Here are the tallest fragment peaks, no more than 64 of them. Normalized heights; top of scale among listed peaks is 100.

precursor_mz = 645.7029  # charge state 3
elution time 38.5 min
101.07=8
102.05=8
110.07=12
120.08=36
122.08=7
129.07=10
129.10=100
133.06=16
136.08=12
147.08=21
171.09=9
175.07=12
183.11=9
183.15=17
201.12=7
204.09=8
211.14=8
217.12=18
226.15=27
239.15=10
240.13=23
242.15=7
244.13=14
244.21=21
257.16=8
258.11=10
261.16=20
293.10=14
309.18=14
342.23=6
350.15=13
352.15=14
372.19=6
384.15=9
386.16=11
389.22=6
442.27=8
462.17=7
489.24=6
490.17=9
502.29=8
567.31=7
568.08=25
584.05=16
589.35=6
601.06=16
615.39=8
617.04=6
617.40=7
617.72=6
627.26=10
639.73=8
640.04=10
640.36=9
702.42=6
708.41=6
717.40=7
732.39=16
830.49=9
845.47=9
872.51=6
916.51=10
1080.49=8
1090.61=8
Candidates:
1. SSTSQKILAFEKLIQKN (confidence 99%)
Molecular formula: C86H147N23O27; Explained intensity: 30%; Protein's organism: Diaphorina citri; Observed mass: 1934.087 Da; Order taken from the database: S4-I7, E11-K12
Fragment ions: imm(F) (120.08), a2 (147.08), y2 (261.16), b7 (732.39), y1 (133.06), y2-NH3 (244.13), b2 (175.07), b3-H2O (258.11), b9 (916.51), y14^2 (830.49), b8 (845.47), imm(E) (102.05), y5 (615.39), imm(Q) (101.07), y4 (502.29), y9 (1090.61), b13^2 (717.40), y3-NH3 (372.19), y3 (389.22), y7 (872.51), b13-H2O^2 (708.41)

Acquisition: Taxonomy: Diaphorina citri. No protease digestion was performed before the peptides were measured. Mass spectrometer used: Orbitrap Fusion Lumos.